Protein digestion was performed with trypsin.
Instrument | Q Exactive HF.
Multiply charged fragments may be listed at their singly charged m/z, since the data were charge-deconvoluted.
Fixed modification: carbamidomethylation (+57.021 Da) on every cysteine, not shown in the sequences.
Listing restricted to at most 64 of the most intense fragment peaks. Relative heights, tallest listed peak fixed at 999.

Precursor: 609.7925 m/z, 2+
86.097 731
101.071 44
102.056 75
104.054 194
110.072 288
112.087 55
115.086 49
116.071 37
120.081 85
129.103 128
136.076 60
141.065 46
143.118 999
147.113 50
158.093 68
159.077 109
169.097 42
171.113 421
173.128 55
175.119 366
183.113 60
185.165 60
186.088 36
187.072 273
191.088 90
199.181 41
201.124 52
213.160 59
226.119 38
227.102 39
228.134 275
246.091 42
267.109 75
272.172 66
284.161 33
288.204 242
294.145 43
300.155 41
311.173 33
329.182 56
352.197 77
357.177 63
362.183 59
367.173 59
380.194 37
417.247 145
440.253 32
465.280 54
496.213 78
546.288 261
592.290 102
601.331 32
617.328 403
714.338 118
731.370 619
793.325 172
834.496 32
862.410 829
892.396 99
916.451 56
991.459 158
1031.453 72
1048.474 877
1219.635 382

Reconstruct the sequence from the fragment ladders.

Precursor (2+) at m/z 609.7925: neutral mass 1217.570 Da.

y ions: C-terminus first, starting mass water plus a proton (19.018):
y1 175.119: +156.101 = R
y2 288.204: +113.085 = L/I
y3 417.247: +129.043 = E
y4 546.288: +129.041 = E
y5 617.328: +71.040 = A
y6 731.370: +114.042 = N
y7 862.410: +131.040 = M
y8 991.459: +129.049 = E
y9 1048.474: +57.015 = G
What is left from the last y ion to MH+: 170.10 = possibly A + V, or G + L/I

b-ion ladder, read starting at the N-terminus, from a single proton (1.007):
b2 171.113: +170.106 = possibly A + V, or G + L/I
b3 228.134: +57.021 = G
b4 357.177: +129.043 = E

Reading, N- to C-terminus: [170.106 Da]GEMNAEELR (unresolved stretches are given as masses). Each L may be isoleucine.

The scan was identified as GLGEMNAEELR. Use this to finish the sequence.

Gap 170.106 -> GL (170.106)
The peptide's calculated mass is 1217.571 Da.

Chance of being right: 99%
Explained peaks: immonium L/I = 86.097, immonium E = 102.056, immonium M = 104.054, immonium R-NH3 = 112.087, a2 = 143.118, y1-NH3 = 158.093, internal GE-CO = 159.077, b2 = 171.113, y1 = 175.119, internal NA = 186.088, internal GE = 187.072, b3 = 228.134, internal MN = 246.091, y2 = 288.204, internal LGE = 300.155, a4 = 329.182, b4 = 357.177, y3 = 417.247, y4 = 546.288, y5 = 617.328, y6-NH3 = 714.338, y6 = 731.370, y7 = 862.410, y8 = 991.459, y9-NH3 = 1031.453, y9 = 1048.474